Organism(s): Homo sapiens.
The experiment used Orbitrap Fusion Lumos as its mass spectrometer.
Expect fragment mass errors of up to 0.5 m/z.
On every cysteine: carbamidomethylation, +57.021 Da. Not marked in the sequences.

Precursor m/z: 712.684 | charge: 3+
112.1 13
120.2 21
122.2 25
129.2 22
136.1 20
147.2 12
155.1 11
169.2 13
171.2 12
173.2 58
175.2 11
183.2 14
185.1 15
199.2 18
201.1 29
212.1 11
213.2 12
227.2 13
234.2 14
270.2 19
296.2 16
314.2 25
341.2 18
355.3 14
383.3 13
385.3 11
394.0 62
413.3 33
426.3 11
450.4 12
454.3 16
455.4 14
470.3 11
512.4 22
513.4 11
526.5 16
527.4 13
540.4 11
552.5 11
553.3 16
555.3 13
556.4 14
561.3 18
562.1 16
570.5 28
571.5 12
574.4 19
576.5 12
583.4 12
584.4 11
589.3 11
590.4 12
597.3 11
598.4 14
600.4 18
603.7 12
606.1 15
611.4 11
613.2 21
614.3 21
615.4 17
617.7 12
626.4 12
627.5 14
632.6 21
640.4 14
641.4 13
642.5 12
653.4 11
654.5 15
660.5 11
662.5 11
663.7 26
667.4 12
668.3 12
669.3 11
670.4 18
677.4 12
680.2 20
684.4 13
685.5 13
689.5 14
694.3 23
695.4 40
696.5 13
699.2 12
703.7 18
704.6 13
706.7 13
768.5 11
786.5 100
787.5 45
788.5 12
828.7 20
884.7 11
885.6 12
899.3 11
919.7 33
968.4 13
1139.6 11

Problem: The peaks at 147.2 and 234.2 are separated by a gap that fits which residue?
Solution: A difference of 87.0 is observed; it matches serine (S), residue mass 87.0.

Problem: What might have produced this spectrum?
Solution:
  SLS(ph)LGGHVGFDSLPDQLVSK, 0.85
  S(ph)LSLGGHVGFDSLPDQLVSK, 0.05

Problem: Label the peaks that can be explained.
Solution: 147.2 = y1, 234.2 = y2, 574.4 = y5, 689.5 = y6, 786.5 = y7, 394.0 = y7++, 653.4 = y12++, 828.7 = y16++, 201.1 = b2, 919.7 = y18-H3PO4++, 383.3 = b4-H3PO4, 570.5 = b12-H3PO4++, 173.2 = a2, 680.2 = precursor-H3PO4+++, 120.2 = immonium F, 787.5 = y7 isotope

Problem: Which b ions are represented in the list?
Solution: b2.

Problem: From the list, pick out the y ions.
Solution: y1, y2, y5, y6, y7, y12 and y16.

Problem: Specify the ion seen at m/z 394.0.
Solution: That's y7++ at m/z 394.0, in other words the last 7 residues (PDQLVSK), charge 2+.

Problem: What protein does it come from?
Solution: Septin-8 (SEPTIN8, Q92599), residues 18 to 37.